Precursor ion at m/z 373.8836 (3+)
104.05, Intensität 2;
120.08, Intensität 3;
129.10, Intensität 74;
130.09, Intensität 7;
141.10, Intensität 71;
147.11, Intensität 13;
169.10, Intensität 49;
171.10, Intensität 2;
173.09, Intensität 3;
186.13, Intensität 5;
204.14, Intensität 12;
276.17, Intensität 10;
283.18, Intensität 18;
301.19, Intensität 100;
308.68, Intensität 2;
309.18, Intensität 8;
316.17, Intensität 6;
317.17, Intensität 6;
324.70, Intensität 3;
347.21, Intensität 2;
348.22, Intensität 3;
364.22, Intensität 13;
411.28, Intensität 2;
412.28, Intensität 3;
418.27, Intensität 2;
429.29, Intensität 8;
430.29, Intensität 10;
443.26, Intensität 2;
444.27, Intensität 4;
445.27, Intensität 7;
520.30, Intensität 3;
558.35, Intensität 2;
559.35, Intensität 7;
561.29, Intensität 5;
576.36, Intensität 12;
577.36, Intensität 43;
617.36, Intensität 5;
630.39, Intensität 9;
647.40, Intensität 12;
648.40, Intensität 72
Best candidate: KVQSMQSALK, probability 0.90
PTMs: none; Theoretical neutral mass: 1118.6118 Da; Precursor error: +15.3 ppm; Share of listed intensity explained: 3%; Bond coverage: 3 of 9; Taxon: Brochothrix thermosphacta
Ions assigned:
y1: 147.11
y4: 418.27
b4: 443.26
immonium M: 104.05

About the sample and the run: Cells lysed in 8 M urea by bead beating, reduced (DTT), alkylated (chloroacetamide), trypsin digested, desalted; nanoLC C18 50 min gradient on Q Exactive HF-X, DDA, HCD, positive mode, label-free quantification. Experimental condition: material: bacterial cells; medium: meat simulation medium; time: exponential growth phase. Proteolysis was carried out with trypsin. Mass spectrometer: Q Exactive HF-X. Fragmentation method: HCD.